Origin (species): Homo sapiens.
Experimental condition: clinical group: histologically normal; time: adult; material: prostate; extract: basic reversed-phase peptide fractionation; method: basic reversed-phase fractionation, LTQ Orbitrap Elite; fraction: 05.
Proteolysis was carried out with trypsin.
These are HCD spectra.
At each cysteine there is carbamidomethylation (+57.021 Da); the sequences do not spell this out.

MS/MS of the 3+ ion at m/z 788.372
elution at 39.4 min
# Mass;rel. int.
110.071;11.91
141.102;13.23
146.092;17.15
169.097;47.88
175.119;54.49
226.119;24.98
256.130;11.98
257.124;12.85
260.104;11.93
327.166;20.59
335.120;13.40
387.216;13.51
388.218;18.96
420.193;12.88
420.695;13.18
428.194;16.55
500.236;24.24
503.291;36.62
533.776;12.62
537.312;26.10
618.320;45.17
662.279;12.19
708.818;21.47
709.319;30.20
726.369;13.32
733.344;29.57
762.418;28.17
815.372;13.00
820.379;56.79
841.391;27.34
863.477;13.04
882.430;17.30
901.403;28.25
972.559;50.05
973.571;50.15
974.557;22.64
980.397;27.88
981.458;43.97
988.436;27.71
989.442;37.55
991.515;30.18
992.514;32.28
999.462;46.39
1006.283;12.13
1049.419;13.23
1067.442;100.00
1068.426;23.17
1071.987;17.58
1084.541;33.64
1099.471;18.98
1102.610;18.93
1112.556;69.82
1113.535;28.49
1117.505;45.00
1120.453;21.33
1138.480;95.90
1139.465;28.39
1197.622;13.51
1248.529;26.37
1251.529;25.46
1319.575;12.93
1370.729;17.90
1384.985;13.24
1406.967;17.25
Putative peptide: MVRPNQDGTLIASCSN[+0.9840]DQTVR
Confidence: firm
Lower-ranked matches: none found
Modifications: deamidation on N16 | Bonds covered: 13 of 20 | Precursor neutral mass: 2362.094 Da | Order taken from the database: M1-R3, P4-Q6, G8-T9, Q18-V20
Assigned peaks: 175.119 (y1), 387.216 (b3), 500.236 (b9^2+), 503.291 (y4), 618.320 (y5), 726.369 (b6), 733.344 (y6), 820.379 (y7), 841.391 (b7), 980.397 (y8), 981.458 (b9-H2O), 999.462 (b9), 1049.419 (y9-H2O), 1067.442 (y9), 1112.556 (b10), 1120.453 (y10-H2O), 1138.480 (y10)